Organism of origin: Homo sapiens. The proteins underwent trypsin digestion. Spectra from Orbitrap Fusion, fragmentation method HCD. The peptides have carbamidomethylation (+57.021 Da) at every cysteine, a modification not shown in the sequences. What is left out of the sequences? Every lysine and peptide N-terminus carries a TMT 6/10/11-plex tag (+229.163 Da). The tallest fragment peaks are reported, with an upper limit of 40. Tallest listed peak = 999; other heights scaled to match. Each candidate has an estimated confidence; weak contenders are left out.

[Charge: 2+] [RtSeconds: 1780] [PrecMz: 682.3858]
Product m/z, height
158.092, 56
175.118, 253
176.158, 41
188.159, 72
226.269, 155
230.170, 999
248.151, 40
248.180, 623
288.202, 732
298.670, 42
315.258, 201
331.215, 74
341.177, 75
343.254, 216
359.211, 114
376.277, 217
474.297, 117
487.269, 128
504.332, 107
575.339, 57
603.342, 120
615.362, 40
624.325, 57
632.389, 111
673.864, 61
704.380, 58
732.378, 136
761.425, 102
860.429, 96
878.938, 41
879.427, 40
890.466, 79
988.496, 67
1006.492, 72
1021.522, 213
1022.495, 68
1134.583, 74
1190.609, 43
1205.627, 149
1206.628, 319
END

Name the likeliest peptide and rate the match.
IMEEQQK (firm)

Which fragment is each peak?
y1 at 376.277, y2 at 504.332, y3 at 632.389, y4 at 761.425, y5 at 890.466, y6 at 1021.522, b1 at 343.254, b2 at 474.297, b3 at 603.342, b4 at 732.378, b5 at 860.429, b6 at 988.496, y3-NH3 at 615.362, a1 at 315.258, a3 at 575.339, a4 at 704.380, p-NH3^2 at 673.864, cleaved tag at 230.170